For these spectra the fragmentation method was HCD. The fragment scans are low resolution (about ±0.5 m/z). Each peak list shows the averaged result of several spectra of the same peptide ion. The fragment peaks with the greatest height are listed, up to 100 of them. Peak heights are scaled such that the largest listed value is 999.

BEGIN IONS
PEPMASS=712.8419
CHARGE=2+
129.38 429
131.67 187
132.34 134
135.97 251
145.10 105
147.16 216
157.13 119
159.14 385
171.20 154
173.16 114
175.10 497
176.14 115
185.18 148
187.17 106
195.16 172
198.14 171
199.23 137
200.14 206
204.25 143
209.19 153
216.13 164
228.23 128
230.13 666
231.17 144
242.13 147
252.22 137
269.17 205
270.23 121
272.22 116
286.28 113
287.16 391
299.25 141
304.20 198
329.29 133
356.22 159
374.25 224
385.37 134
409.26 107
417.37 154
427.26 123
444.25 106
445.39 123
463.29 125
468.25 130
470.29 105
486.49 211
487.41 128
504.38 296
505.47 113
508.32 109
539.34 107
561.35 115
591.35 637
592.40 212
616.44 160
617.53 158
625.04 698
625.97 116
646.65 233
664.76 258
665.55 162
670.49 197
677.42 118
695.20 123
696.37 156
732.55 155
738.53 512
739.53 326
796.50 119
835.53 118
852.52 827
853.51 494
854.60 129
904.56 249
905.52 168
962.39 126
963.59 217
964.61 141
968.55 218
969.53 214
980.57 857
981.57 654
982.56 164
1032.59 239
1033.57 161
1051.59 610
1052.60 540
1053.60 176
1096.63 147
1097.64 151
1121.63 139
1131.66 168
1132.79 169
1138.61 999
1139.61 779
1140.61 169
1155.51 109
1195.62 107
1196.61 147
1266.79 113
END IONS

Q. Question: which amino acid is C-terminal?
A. R, arginine.

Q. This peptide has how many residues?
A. A total of 13 residues.

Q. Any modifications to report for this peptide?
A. No modifications to list.

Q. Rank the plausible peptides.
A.
- SAQSAQNFSSIER [firm]

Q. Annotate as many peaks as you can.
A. y1 = 175.10, y2 = 304.20, y4 = 504.38, y5 = 591.35, y6 = 738.53, y7 = 852.52, y8 = 980.57, y9 = 1051.59, y10 = 1138.61, y11 = 1266.79, b2 = 159.14, b3 = 287.16, b4 = 374.25, b5 = 445.39, b11 = 1121.63, y1-H2O = 157.13, b3-H2O = 269.17, b4-H2O = 356.22, b5-H2O = 427.26, y3 or a5 = 417.37, y4 M+1 = 505.47, y5 M+1 = 592.40, y7 M+1 = 853.51, y8 M+1 = 981.57, y10 M+1 = 1139.61

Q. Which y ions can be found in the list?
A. y1, y2, y4, y5, y6, y7, y8, y9, y10 and y11.

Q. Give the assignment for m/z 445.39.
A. What appears at m/z 445.39 is b5, namely the first 5 residues (SAQSA), charge 1+.

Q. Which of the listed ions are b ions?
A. b2, b3, b4, b5 and b11.